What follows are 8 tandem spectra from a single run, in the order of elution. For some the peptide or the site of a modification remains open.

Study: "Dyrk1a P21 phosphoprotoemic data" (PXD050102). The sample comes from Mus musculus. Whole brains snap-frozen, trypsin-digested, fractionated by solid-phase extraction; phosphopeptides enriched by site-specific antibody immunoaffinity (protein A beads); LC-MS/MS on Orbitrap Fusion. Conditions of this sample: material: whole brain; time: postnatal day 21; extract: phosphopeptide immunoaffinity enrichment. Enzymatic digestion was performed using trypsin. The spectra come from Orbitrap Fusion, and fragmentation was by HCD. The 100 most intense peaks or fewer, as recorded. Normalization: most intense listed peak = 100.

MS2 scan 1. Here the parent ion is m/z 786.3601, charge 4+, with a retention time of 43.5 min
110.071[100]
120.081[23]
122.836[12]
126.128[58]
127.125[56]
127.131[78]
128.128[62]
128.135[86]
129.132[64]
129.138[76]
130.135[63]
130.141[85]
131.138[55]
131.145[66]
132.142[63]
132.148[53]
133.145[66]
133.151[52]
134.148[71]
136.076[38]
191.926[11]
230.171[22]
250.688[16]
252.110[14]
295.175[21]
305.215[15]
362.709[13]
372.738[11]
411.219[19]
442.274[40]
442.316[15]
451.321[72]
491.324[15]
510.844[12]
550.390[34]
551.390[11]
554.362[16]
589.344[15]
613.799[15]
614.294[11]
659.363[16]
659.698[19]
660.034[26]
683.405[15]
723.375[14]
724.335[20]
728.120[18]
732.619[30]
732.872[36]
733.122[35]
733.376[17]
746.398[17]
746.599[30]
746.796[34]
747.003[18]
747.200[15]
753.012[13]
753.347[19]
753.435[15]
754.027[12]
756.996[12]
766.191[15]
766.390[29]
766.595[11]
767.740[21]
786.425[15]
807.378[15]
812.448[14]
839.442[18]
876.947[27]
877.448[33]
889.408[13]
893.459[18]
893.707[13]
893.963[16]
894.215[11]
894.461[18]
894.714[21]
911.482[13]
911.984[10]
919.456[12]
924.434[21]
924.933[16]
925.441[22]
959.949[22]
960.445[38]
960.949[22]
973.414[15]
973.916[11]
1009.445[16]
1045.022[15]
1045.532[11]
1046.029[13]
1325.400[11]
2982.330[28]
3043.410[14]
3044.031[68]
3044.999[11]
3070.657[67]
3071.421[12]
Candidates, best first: {"[TMTpro]-HFYS[Phospho]SSES[Phospho]EEEEESHK[TMTpro]K[TMTpro] as its M+1 isotope": "about even", "[TMTpro]-HFYSS[Phospho]SES[Phospho]EEEEESHK[TMTpro]K[TMTpro] as its M+1 isotope": "less likely", "[TMTpro]-HFYSSS[Phospho]ES[Phospho]EEEEESHK[TMTpro]K[TMTpro] as its M+1 isotope": "less likely", "[TMTpro]-HFYS[Phospho]S[Phospho]SESEEEEESHK[TMTpro]K[TMTpro] as its M+1 isotope": "less likely"}
Labelled peaks (first sequence):
y1: 451.321
y2^2+: 442.316
y3^2+: 510.844
y4^2+: 554.362
y6^2+: 683.405
y8^2+: 812.448
b1: 442.274
b2: 589.344
b2^2+: 295.175
y10-H3PO4^2+: 911.482
b4-H3PO4^2+: 411.219
imm. H: 110.071
imm. F: 120.081
imm. Y: 136.076
cleaved tag: 305.215
tag reporter: 126.128
tag reporter: 127.125
tag reporter: 127.131
tag reporter: 128.128
tag reporter: 128.135
tag reporter: 129.132
tag reporter: 129.138
tag reporter: 130.135
tag reporter: 130.141
tag reporter: 131.138
tag reporter: 131.145
tag reporter: 132.142
tag reporter: 132.148
tag reporter: 133.145
tag reporter: 133.151
tag reporter: 134.148
y10-H3PO4^2+ isotope: 911.984

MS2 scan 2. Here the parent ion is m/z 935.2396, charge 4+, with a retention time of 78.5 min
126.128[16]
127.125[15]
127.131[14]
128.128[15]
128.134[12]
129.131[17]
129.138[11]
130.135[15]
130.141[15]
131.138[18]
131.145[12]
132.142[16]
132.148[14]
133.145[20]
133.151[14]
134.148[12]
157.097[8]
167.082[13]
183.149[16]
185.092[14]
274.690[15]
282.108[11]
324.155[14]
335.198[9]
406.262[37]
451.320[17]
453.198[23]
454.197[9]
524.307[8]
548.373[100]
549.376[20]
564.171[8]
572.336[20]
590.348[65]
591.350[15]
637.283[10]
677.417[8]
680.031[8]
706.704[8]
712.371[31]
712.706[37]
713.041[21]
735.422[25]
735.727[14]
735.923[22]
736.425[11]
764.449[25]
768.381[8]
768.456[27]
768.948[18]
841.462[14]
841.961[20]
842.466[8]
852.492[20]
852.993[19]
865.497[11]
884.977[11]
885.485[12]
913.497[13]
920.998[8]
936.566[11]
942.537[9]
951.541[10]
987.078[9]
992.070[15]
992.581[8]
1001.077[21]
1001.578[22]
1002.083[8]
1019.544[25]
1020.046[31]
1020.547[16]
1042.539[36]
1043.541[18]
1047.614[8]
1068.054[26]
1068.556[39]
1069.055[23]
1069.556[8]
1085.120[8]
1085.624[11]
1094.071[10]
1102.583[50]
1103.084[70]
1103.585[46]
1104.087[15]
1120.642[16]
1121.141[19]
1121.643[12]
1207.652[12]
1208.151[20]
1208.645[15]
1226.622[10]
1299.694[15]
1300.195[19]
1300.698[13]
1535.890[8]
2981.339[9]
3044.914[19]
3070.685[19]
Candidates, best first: {"[TMTpro]-TPSPPEEPSPLPSPT[Phospho]ASPN[Deamidated]HTLAPASPAPVRPR": "highly likely"}
Labelled peaks:
y10: 1047.614
y10^2+: 524.307
y14^2+: 735.422
y16^2+: 841.462
y17^2+: 884.977
b1: 406.262
b3: 590.348
b6: 913.497
b7: 1042.539
b9: 1226.622
y22-H3PO4^2+: 1102.583
y24-H3PO4^2+: 1207.652
y26-H3PO4^2+: 1299.694
b3-H2O: 572.336
internal-PPE: 324.155
internal-PPEE: 453.198
internal-PSPPEE: 637.283
tag reporter: 126.128
tag reporter: 127.125
tag reporter: 127.131
tag reporter: 128.128
tag reporter: 128.134
tag reporter: 129.131
tag reporter: 129.138
tag reporter: 130.135
tag reporter: 130.141
tag reporter: 131.138
tag reporter: 131.145
tag reporter: 132.142
tag reporter: 132.148
tag reporter: 133.145
tag reporter: 133.151
tag reporter: 134.148
b3 isotope: 591.350
y14^2+ isotope: 735.923
y14^2+ 2nd isotope: 736.425
y16^2+ isotope: 841.961
y16^2+ 2nd isotope: 842.466
y17^2+ isotope: 885.485
b7 isotope: 1043.541
y22-H3PO4^2+ isotope: 1103.084
y22-H3PO4^2+ 2nd isotope: 1103.585
y22-H3PO4^2+ 3rd isotope: 1104.087
y24-H3PO4^2+ isotope: 1208.151
y24-H3PO4^2+ 2nd isotope: 1208.645
y26-H3PO4^2+ isotope: 1300.195
y26-H3PO4^2+ 2nd isotope: 1300.698

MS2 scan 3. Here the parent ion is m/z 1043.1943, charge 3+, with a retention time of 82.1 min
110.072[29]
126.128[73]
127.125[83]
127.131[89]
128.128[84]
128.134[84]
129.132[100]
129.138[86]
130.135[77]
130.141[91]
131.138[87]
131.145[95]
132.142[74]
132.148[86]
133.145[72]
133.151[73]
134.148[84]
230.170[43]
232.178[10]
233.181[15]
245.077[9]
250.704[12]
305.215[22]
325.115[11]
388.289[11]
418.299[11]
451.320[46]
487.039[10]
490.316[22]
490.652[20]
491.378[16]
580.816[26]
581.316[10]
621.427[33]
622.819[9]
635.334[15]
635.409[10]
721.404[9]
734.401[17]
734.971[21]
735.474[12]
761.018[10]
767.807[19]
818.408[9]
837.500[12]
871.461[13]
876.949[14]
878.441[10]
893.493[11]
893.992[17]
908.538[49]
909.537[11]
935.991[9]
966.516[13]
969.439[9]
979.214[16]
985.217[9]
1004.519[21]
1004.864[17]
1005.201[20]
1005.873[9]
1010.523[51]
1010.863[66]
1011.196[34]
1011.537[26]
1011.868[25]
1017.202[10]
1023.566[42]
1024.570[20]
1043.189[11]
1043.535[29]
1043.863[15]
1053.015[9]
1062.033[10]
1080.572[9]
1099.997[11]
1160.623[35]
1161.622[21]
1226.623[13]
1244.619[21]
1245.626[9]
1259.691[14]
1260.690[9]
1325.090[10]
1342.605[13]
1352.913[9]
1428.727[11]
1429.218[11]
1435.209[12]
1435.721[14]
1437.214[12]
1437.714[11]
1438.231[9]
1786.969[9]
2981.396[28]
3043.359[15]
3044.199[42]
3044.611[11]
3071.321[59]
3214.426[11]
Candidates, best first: {"[TMTpro]-SS[Phospho]SSVHLMEPQTTVVHN[Deamidated]ATDGIK[TMTpro]": "highly likely"}
Labelled peaks:
y1: 451.320
y3: 621.427
y5: 837.500
y6: 908.538
y7: 1023.566
y8: 1160.623
y8^2+: 580.816
y9: 1259.691
y14^2+: 893.493
b6: 969.439
b9: 1342.605
b16^2+: 1053.015
y11-H2O^2+: 721.404
b4-H3PO4: 635.334
b5-H3PO4: 734.401
b6-H3PO4: 871.461
b9-H3PO4: 1244.619
b9-H3PO4^2+: 622.819
precursor^3+: 1043.189
imm. H: 110.072
cleaved tag: 305.215
tag reporter: 126.128
tag reporter: 127.125
tag reporter: 127.131
tag reporter: 128.128
tag reporter: 128.134
tag reporter: 129.132
tag reporter: 129.138
tag reporter: 130.135
tag reporter: 130.141
tag reporter: 131.138
tag reporter: 131.145
tag reporter: 132.142
tag reporter: 132.148
tag reporter: 133.145
tag reporter: 133.151
tag reporter: 134.148
y8^2+ isotope: 581.316
y14^2+ isotope: 893.992
y6 isotope: 909.537
y7 isotope: 1024.570
y8 isotope: 1161.622
b9-H3PO4 isotope: 1245.626
y9 isotope: 1260.690

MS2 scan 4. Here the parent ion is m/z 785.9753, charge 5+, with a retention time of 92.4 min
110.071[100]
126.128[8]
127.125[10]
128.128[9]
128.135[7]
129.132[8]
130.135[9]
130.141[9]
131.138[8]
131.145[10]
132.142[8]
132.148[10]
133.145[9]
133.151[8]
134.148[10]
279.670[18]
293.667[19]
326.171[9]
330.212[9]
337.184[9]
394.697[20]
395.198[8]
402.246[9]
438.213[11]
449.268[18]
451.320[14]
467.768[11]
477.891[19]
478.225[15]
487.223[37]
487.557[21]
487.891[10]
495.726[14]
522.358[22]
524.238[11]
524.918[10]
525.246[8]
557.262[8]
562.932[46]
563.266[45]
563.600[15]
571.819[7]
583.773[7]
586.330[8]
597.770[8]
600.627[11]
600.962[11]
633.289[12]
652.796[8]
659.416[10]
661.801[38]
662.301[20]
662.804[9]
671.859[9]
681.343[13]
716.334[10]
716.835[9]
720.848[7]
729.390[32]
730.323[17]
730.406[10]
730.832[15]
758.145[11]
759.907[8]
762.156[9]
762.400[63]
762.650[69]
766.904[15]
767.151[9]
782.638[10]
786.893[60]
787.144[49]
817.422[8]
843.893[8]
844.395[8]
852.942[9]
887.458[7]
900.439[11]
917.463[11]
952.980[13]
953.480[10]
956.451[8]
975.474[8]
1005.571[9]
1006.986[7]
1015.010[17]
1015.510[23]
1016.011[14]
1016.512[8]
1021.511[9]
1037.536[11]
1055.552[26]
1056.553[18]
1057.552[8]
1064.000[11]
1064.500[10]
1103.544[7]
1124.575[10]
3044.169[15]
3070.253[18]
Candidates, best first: {"[TMTpro]-SGHSDSN[Deamidated]GFAGHINLPDLVQQSHS[Phospho]PAGTPTEGLGR": "highly likely"}
Labelled peaks:
y4: 402.246
y7: 729.390
y9: 887.458
y11: 1055.552
y20^2+: 1064.000
b2: 449.268
b3: 586.330
b3^2+: 293.667
b4^2+: 337.184
b5^2+: 394.697
b6^2+: 438.213
b7^2+: 495.726
b8^2+: 524.238
b9^2+: 597.770
b10^2+: 633.289
b11^2+: 661.801
b12^3+: 487.223
b13^3+: 524.918
b14^2+: 843.893
b14^3+: 562.932
b15^2+: 900.439
b15^3+: 600.627
y11-H2O: 1037.536
y12-H3PO4: 1124.575
y20-H3PO4^2+: 1015.010
b11-H2O^2+: 652.796
b19-H2O^2+: 1103.544
internal-LPD: 326.171
imm. H: 110.071
tag reporter: 126.128
tag reporter: 127.125
tag reporter: 128.128
tag reporter: 128.135
tag reporter: 129.132
tag reporter: 130.135
tag reporter: 130.141
tag reporter: 131.138
tag reporter: 131.145
tag reporter: 132.142
tag reporter: 132.148
tag reporter: 133.145
tag reporter: 133.151
tag reporter: 134.148
b5^2+ isotope: 395.198
b12^3+ isotope: 487.557
b12^3+ 2nd isotope: 487.891
b14^3+ isotope: 563.266
b14^3+ 2nd isotope: 563.600
b15^3+ isotope: 600.962
b11^2+ isotope: 662.301
b11^2+ 2nd isotope: 662.804
b14^2+ isotope: 844.395
y20-H3PO4^2+ isotope: 1015.510
y20-H3PO4^2+ 2nd isotope: 1016.011
y20-H3PO4^2+ 3rd isotope: 1016.512
y11 isotope: 1056.553
y11 2nd isotope: 1057.552
y20^2+ isotope: 1064.500

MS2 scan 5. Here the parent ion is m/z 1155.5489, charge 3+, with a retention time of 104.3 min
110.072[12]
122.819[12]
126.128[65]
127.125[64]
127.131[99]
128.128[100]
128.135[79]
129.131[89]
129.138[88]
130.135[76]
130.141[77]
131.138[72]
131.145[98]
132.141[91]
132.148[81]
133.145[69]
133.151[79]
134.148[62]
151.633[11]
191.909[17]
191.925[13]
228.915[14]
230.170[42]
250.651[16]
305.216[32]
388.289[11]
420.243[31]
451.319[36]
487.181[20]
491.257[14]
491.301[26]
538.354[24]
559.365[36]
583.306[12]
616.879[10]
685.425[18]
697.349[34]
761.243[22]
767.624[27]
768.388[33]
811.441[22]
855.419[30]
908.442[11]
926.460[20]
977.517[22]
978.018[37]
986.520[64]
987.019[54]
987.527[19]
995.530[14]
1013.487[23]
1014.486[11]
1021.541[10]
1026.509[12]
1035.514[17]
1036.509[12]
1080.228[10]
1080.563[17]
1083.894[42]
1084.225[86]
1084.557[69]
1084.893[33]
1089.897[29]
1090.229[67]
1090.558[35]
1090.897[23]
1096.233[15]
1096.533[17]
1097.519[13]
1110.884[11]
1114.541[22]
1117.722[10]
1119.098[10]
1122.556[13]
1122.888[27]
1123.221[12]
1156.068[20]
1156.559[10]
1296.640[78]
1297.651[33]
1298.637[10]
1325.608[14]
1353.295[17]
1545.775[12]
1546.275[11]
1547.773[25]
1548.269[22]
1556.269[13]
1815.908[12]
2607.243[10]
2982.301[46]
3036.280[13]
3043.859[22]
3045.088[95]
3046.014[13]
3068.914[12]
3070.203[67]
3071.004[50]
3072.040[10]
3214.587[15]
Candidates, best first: {"[TMTpro]-DYNASASTIS[Phospho]PPS[Phospho]SMEEDK[TMTpro]FSK[TMTpro] as its M+1 isotope": "about even", "[TMTpro]-DYNASASTIS[Phospho]PPSS[Phospho]MEEDK[TMTpro]FSK[TMTpro] as its M+1 isotope": "about even"}
Labelled peaks (first sequence):
y1: 451.319
y2: 538.354
y3: 685.425
y4: 1117.722
y4^2+: 559.365
y5^2+: 616.879
y8^2+: 811.441
y12^2+: 1035.514
b1: 420.243
b2: 583.306
b3: 697.349
b4: 768.388
b5: 855.419
b6: 926.460
b7: 1013.487
b8: 1114.541
y12-H3PO4^2+: 986.520
y12-H2O^2+: 1026.509
b6-H2O: 908.442
b8-H2O: 1096.533
b8-NH3: 1097.519
b10-H3PO4: 1296.640
precursor-H3PO4^3+: 1122.556
cleaved tag: 305.216
tag reporter: 126.128
tag reporter: 127.125
tag reporter: 127.131
tag reporter: 128.128
tag reporter: 128.135
tag reporter: 129.131
tag reporter: 129.138
tag reporter: 130.135
tag reporter: 130.141
tag reporter: 131.138
tag reporter: 131.145
tag reporter: 132.141
tag reporter: 132.148
tag reporter: 133.145
tag reporter: 133.151
tag reporter: 134.148
y12-H3PO4^2+ isotope: 987.019
y12-H3PO4^2+ 2nd isotope: 987.527
b7 isotope: 1014.486
precursor-H3PO4^3+ isotope: 1122.888
precursor-H3PO4^3+ 2nd isotope: 1123.221
b10-H3PO4 isotope: 1297.651

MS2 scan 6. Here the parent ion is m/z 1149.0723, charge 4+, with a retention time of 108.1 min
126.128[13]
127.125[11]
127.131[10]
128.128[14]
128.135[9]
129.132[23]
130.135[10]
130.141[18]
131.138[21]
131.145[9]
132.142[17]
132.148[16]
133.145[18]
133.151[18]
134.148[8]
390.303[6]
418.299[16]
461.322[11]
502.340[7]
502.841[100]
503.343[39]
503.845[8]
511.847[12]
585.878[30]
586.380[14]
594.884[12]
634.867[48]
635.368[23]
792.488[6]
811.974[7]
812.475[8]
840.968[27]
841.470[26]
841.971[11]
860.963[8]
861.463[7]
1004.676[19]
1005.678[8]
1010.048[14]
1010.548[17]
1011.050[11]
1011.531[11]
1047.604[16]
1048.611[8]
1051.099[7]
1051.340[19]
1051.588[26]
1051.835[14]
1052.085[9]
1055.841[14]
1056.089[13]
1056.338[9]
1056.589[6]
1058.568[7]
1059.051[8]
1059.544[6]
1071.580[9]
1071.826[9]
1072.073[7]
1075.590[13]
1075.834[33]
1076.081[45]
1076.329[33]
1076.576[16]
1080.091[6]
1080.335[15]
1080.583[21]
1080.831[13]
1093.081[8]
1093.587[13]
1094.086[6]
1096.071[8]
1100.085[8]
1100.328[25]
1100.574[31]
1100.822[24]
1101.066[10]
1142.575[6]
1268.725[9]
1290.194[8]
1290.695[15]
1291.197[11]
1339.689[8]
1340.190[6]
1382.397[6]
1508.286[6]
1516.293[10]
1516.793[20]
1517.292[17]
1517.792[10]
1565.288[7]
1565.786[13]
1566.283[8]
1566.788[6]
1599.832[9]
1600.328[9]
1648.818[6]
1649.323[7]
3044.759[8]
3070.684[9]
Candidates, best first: {"[TMTpro]-IAK[TMTpro]T[Phospho]PS[Phospho]PPEEPSPLPS[Phospho]PTAS[Phospho]PNHTLAPASPAPVRPR": "highly likely", "[TMTpro]-IAK[TMTpro]T[Phospho]PS[Phospho]PPEEPS[Phospho]PLPSPTAS[Phospho]PNHTLAPASPAPVRPR": "less likely"}
Labelled peaks (first sequence):
y7: 792.488
y10: 1047.604
y16^2+: 840.968
y20^2+: 1059.051
b1: 418.299
b3^2+: 461.322
y20-H3PO4^2+: 1010.048
y30-H3PO4^2+: 1565.288
b4-H3PO4: 1004.676
b4-H3PO4^2+: 502.841
b6-H3PO4: 1268.725
b6-H3PO4^2+: 634.867
b10-H3PO4^2+: 860.963
a1: 390.303
tag reporter: 126.128
tag reporter: 127.125
tag reporter: 127.131
tag reporter: 128.128
tag reporter: 128.135
tag reporter: 129.132
tag reporter: 130.135
tag reporter: 130.141
tag reporter: 131.138
tag reporter: 131.145
tag reporter: 132.142
tag reporter: 132.148
tag reporter: 133.145
tag reporter: 133.151
tag reporter: 134.148
b4-H3PO4^2+ isotope: 503.343
b4-H3PO4^2+ 2nd isotope: 503.845
b6-H3PO4^2+ isotope: 635.368
y16^2+ isotope: 841.470
y16^2+ 2nd isotope: 841.971
b10-H3PO4^2+ isotope: 861.463
b4-H3PO4 isotope: 1005.678
y20-H3PO4^2+ isotope: 1010.548
y20-H3PO4^2+ 2nd isotope: 1011.050
y10 isotope: 1048.611
y20^2+ isotope: 1059.544
y30-H3PO4^2+ isotope: 1565.786
y30-H3PO4^2+ 2nd isotope: 1566.283
y30-H3PO4^2+ 3rd isotope: 1566.788

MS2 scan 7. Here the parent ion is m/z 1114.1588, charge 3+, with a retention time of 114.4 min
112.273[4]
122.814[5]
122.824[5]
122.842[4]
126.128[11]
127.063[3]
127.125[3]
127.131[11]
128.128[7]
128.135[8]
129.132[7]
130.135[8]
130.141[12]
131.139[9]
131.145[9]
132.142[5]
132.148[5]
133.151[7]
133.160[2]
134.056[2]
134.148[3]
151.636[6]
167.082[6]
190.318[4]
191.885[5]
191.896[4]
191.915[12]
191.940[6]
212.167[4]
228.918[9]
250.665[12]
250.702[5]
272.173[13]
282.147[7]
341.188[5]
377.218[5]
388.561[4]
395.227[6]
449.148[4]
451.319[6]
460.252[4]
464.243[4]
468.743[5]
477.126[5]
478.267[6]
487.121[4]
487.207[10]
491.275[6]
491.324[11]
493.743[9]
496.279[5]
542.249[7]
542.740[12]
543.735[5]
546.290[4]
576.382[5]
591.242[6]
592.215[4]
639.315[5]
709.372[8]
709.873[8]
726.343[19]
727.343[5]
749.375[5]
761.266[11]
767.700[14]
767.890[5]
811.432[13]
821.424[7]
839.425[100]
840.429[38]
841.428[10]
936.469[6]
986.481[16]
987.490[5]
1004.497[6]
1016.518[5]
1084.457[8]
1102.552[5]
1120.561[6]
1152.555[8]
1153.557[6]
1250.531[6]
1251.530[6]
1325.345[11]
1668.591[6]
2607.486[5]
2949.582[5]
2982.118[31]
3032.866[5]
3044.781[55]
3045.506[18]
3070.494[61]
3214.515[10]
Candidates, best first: {"[TMTpro]-SSC[Carbamidomethyl]SLPPSLT[Phospho]TS[Phospho]TLASPSPPSS[Phospho]GHSTPR": "less likely", "[TMTpro]-SSC[Carbamidomethyl]SLPPSLTT[Phospho]S[Phospho]TLASPSPPSS[Phospho]GHSTPR": "less likely", "[TMTpro]-SSC[Carbamidomethyl]SLPPSLT[Phospho]TS[Phospho]TLASPSPPS[Phospho]SGHSTPR": "less likely", "[TMTpro]-SSC[Carbamidomethyl]SLPPSLTT[Phospho]S[Phospho]TLASPSPPS[Phospho]SGHSTPR": "less likely"}
Labelled peaks (first sequence):
y2: 272.173
y4: 460.252
y23^2+: 1251.530
b3: 639.315
b4: 726.343
b5: 839.425
b6: 936.469
b8: 1120.561
y10-H3PO4: 1004.497
y10-H2O: 1084.457
y10-H2O^2+: 542.740
b5-H2O: 821.424
b8-H2O: 1102.552
a5: 811.432
internal-PPS: 282.147
internal-SLPP: 395.227
tag reporter: 126.128
tag reporter: 127.125
tag reporter: 127.131
tag reporter: 128.128
tag reporter: 128.135
tag reporter: 129.132
tag reporter: 130.135
tag reporter: 130.141
tag reporter: 131.139
tag reporter: 131.145
tag reporter: 132.142
tag reporter: 132.148
tag reporter: 133.151
tag reporter: 134.148
b4 isotope: 727.343
b5 isotope: 840.429
b5 2nd isotope: 841.428

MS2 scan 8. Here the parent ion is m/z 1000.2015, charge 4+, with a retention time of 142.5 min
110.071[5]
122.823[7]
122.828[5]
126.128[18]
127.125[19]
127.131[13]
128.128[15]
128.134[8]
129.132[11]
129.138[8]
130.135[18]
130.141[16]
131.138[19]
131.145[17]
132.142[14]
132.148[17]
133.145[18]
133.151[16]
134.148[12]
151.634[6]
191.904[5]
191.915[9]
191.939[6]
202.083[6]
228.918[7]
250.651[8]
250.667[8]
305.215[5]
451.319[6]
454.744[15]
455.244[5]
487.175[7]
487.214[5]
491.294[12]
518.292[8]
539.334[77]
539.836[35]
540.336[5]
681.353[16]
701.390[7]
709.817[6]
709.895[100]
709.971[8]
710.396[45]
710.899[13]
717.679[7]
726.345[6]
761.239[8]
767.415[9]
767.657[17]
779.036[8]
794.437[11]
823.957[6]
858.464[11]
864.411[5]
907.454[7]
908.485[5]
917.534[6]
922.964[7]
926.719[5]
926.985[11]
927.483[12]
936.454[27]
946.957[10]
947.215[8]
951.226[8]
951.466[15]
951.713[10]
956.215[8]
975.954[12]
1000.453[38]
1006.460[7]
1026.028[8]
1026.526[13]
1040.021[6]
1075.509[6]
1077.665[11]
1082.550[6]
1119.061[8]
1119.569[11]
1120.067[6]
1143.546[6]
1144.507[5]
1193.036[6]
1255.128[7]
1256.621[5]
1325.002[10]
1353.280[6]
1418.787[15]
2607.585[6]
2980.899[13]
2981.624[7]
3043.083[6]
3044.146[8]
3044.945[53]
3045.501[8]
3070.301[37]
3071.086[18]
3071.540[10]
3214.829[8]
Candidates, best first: {"[TMTpro]-SGS[Phospho]YLNSSINSAWS[Phospho]EHS[Phospho]LDPEDIRDELK[TMTpro]": "about even", "[TMTpro]-S[Phospho]GSYLNSSINSAWS[Phospho]EHS[Phospho]LDPEDIRDELK[TMTpro]": "less likely", "[TMTpro]-SGS[Phospho]YLNSSINS[Phospho]AWSEHS[Phospho]LDPEDIRDELK[TMTpro]": "less likely"}
Labelled peaks (first sequence):
y1: 451.319
y6: 1077.665
y6^2+: 539.334
y9: 1418.787
y9^2+: 709.895
y10^2+: 767.415
y11^2+: 823.957
y12^2+: 907.454
b6: 1006.460
y9-NH3^2+: 701.390
y12-H3PO4^2+: 858.464
y13-H3PO4^2+: 926.985
b3-H3PO4: 518.292
b4-H3PO4: 681.353
b5-H3PO4: 794.437
b6-H3PO4: 908.485
b8-H3PO4: 1082.550
internal-PEDIRD: 726.345
imm. H: 110.071
cleaved tag: 305.215
tag reporter: 126.128
tag reporter: 127.125
tag reporter: 127.131
tag reporter: 128.128
tag reporter: 128.134
tag reporter: 129.132
tag reporter: 129.138
tag reporter: 130.135
tag reporter: 130.141
tag reporter: 131.138
tag reporter: 131.145
tag reporter: 132.142
tag reporter: 132.148
tag reporter: 133.145
tag reporter: 133.151
tag reporter: 134.148
y6^2+ isotope: 539.836
y6^2+ 2nd isotope: 540.336
y9^2+ isotope: 710.396
y9^2+ 2nd isotope: 710.899
y13-H3PO4^2+ isotope: 927.483